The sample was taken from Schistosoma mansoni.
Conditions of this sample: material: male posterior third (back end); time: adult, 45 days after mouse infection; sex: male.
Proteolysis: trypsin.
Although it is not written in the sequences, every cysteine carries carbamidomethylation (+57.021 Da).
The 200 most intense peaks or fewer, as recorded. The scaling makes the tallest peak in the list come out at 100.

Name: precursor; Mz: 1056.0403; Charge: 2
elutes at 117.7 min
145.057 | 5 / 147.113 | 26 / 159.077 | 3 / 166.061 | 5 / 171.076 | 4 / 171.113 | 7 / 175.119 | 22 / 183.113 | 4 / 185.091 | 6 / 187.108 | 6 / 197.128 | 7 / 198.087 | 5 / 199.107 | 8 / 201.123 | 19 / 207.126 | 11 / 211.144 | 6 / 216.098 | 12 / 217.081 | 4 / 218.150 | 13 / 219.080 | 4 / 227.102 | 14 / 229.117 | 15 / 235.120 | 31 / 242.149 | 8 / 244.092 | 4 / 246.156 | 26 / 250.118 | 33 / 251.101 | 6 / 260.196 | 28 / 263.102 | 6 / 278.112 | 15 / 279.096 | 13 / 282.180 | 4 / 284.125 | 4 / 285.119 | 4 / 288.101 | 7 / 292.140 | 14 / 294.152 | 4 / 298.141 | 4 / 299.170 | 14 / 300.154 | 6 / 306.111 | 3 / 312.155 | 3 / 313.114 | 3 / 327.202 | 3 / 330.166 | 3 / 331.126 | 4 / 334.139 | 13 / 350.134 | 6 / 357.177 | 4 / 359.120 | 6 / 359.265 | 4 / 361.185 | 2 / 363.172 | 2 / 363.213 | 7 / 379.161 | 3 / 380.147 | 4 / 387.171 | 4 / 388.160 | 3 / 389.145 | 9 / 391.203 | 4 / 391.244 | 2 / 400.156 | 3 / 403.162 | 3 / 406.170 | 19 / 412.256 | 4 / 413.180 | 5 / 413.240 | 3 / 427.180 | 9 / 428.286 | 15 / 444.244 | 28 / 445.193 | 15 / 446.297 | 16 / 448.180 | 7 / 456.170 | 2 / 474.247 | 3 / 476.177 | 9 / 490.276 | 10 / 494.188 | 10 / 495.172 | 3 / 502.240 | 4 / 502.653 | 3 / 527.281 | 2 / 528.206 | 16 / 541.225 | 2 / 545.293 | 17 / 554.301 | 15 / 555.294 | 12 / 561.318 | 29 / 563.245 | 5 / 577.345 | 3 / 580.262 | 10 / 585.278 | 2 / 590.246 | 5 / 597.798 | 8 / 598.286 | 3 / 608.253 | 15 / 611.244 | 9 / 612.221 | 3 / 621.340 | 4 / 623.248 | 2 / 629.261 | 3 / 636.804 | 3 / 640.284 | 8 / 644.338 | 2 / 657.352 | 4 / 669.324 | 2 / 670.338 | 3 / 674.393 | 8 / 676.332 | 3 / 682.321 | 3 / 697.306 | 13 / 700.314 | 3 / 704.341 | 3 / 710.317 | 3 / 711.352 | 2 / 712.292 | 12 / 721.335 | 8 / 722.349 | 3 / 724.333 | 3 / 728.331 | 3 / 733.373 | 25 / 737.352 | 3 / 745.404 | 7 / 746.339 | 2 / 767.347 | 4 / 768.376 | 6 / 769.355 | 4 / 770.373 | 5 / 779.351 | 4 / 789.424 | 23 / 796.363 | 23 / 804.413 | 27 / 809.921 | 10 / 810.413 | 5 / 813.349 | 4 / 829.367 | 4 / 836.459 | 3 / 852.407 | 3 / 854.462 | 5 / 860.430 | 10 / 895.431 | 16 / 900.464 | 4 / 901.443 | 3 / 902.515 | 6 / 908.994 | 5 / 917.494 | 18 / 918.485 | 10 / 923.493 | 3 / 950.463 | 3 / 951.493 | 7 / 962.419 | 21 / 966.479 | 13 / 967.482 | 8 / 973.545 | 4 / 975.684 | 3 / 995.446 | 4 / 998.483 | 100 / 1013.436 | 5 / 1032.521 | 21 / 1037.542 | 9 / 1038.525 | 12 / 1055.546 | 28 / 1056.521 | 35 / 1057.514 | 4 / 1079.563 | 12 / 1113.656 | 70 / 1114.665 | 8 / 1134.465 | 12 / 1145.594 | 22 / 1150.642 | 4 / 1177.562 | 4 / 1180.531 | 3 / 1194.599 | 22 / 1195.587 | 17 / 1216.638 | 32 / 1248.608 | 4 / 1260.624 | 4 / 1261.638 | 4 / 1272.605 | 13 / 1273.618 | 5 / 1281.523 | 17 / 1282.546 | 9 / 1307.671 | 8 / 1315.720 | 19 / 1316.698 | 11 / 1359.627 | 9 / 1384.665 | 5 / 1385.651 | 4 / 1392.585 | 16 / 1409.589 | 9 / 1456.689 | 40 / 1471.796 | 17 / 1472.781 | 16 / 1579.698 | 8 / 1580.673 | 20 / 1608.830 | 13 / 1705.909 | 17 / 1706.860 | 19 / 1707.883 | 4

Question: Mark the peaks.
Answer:
m/z 147.113: y(1)+ +K
m/z 260.196: y(2)+ +L
m/z 359.265: y(3)+ +V
m/z 446.297: y(4)+ +S
m/z 561.318: y(5)+ +D
m/z 733.373: y(7)+ +GD
m/z 804.413: y(8)+ +A
m/z 917.494: y(9)+ +I
m/z 1032.521: y(10)+ +D
m/z 1145.594: y(11)+ +I
m/z 1216.638: y(12)+ +A
m/z 1315.720: y(13)+ +V
m/z 1471.796: y(15)+ +GV
m/z 1705.909: y(17)+ +PH
m/z 278.112: b(2)+ +NY
m/z 406.170: b(3)+ +Q
m/z 640.284: b(5)+ +PH
m/z 697.306: b(6)+ +G
m/z 895.431: b(8)+ +VV
m/z 966.479: b(9)+ +A
m/z 1079.563: b(10)+ +I
m/z 1194.599: b(11)+ +D
m/z 597.798: b(11)++
m/z 1307.671: b(12)+ +I
m/z 428.286: y(4)-H2O+
m/z 900.464: y(9)-NH3+
m/z 388.160: b(3)-H2O+
m/z 389.145: b(3)-NH3+
m/z 779.351: b(7)-NH3+
m/z 1177.562: b(11)-NH3+
m/z 250.118: a(2)+
m/z 242.149: internal IAG
m/z 244.092: internal AGD
m/z 292.140: internal PHG
m/z 300.154: internal AID
m/z 327.202: internal GVVA
m/z 357.177: internal DIAG
m/z 359.120: internal AGDD
m/z 413.240: internal AIDI
m/z 490.276: internal PHGVV
m/z 967.482: b(9)+ 13C

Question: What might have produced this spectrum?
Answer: NYQPHGVVAIDIAGDDSVLK
Estimated confidence: very strong, 99%